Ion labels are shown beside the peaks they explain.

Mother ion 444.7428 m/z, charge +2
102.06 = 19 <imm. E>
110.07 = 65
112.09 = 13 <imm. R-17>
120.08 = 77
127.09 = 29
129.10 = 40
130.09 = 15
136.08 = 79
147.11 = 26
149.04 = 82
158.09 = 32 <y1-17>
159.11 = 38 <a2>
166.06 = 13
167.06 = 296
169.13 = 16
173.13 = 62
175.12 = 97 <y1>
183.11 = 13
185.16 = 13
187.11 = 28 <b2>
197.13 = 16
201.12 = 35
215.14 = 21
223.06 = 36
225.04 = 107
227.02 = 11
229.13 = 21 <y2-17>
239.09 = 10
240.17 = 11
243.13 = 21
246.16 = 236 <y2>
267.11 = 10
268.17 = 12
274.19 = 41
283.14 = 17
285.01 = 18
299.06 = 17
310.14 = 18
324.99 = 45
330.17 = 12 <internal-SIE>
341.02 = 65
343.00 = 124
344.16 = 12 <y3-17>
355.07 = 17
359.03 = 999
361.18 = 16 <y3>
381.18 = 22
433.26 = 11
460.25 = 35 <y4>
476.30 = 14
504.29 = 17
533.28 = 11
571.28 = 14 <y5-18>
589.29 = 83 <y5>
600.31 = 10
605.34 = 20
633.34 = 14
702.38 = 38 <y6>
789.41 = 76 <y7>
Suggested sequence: VSIEVDAR (prob. 0.99)
Chemical formula: C37H65N11O14
Theoretical neutral mass: 887.4712 Da
Bonds covered: 7 of 7
Protein's organism: Scylla paramamosain

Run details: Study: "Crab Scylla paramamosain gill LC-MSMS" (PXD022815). Material from Scylla paramamosain was analysed. Proteolysis: trypsin. Peptides were fragmented with HCD and the spectra were recorded on Orbitrap Fusion Lumos.